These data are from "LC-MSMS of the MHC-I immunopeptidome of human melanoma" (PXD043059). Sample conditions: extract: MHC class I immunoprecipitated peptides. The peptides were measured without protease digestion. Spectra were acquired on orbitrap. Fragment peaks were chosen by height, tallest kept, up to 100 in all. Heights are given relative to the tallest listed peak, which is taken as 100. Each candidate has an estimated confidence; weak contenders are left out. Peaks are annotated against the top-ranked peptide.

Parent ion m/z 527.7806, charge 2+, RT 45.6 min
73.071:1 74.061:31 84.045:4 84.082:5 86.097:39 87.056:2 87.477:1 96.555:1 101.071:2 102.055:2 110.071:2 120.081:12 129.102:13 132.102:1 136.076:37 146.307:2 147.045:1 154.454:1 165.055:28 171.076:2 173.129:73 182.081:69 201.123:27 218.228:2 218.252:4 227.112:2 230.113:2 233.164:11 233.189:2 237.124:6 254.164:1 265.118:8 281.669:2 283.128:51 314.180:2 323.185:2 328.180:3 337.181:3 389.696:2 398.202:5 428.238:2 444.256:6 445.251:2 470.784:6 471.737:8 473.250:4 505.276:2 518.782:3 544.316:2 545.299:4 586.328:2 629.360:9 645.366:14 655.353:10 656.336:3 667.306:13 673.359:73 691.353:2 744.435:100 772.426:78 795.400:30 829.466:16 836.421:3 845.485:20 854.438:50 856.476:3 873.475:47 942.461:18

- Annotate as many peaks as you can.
  182.08 y1
283.13 y2
854.44 y7
201.12 b2
444.26 b4
545.30 b5
673.36 b6
337.18 b6++
772.43 b7
873.48 b8
265.12 y2-H2O
836.42 y7-H2O
655.35 b6-H2O
656.34 b6-NH3
328.18 b6-H2O++
428.24 b8-H2O++
173.13 a2
645.37 a6
744.44 a7
845.49 a8
518.78 p-H2O++
230.11 internal TQ
74.06 imm(T)
84.05 imm(Q-NH3)
86.10 imm(L/I)
101.07 imm(Q)
136.08 imm(Y)

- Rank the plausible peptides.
  1. SLSRTQVTY, 0.99

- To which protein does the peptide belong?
  Neutral amino acid transporter A (SLC1A4, P43007), residues 66 to 74.

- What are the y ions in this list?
  y1, y2 and y7.

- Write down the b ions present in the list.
  b2, b4, b5, b6, b7 and b8.

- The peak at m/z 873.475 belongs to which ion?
  Ion: b8. m/z: 873.475. Corresponds to the first 8 residues (SLSRTQVT), charge 1+.